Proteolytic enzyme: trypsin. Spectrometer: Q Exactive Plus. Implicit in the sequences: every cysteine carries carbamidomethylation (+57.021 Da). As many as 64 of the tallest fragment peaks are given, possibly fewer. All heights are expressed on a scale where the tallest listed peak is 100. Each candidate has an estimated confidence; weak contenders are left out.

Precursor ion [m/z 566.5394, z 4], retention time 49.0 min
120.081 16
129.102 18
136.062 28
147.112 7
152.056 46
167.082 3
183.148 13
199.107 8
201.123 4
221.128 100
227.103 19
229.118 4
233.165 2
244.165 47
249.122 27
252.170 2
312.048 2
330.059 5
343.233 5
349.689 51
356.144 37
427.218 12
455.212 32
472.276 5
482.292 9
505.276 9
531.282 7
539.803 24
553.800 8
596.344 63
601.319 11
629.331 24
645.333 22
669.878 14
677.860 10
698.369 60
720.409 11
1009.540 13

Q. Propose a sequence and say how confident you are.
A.
1) TFLDKDAQRLS[Phospho]PIPEEVPK (prob. 98%)

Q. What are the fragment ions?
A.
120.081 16 immonium F
129.102 18 y1-H2O+
136.062 28 none
147.112 7 y1+
152.056 46 none
167.082 3 none
183.148 13 none
199.107 8 int. PE-CO
201.123 4 int. LD-CO
221.128 100 a2+
227.103 19 int. PE
229.118 4 int. LD
233.165 2 none
244.165 47 y2+
249.122 27 b2+
252.170 2 none
312.048 2 none
330.059 5 none
343.233 5 y3+
349.689 51 y6++
356.144 37 int. PEE
427.218 12 none
455.212 32 int. PEEV
472.276 5 y4+
482.292 9 none
505.276 9 none
531.282 7 none
539.803 24 none
553.800 8 none
596.344 63 none
601.319 11 y5+
629.331 24 b11-H3PO4++
645.333 22 none
669.878 14 none
677.860 10 b12-H3PO4++
698.369 60 y6+
720.409 11 none
1009.540 13 none